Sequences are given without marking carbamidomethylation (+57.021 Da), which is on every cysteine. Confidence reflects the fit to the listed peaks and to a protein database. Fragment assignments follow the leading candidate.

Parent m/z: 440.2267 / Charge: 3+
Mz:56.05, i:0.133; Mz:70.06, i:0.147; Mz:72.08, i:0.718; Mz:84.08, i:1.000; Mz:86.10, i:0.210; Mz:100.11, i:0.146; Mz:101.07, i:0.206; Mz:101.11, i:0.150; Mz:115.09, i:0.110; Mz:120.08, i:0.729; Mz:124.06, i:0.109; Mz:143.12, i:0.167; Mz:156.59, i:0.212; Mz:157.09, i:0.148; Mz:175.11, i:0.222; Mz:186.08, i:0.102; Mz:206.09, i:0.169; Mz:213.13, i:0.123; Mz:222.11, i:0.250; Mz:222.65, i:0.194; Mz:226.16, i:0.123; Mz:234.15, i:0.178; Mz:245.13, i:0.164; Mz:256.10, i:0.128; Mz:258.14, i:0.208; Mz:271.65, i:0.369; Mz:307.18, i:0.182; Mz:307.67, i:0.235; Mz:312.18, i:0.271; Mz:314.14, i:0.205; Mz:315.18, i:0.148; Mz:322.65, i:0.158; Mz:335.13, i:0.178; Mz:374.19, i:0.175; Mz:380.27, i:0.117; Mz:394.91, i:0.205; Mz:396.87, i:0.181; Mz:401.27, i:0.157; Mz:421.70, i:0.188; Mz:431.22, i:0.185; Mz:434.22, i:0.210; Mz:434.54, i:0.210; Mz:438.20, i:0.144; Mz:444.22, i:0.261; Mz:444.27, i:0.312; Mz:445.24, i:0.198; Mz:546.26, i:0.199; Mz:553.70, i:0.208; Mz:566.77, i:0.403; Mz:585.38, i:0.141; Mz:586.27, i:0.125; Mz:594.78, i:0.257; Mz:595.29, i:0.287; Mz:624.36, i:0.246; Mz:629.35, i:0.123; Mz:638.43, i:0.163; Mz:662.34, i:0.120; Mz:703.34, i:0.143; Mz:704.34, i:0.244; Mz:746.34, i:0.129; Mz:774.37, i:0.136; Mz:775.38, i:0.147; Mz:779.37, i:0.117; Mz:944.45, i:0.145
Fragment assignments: 70.06 (imm. P), 84.08 (imm. K-17), 86.10 (imm. L/I), 120.08 (imm. F), 234.15 (y2), 315.18 (y6(2+)), 434.22 (precursor-18(3+)), 438.20 (b7(2+)), 444.27 (y4), 629.35 (y6)
First choice: EREQFGQPISK
Confidence: low
Not ruled out: none found

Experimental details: The biological source of the sample is Haloferax mediterranei ATCC 33500. Proteolytic enzyme: trypsin. Fragmentation was done with CID.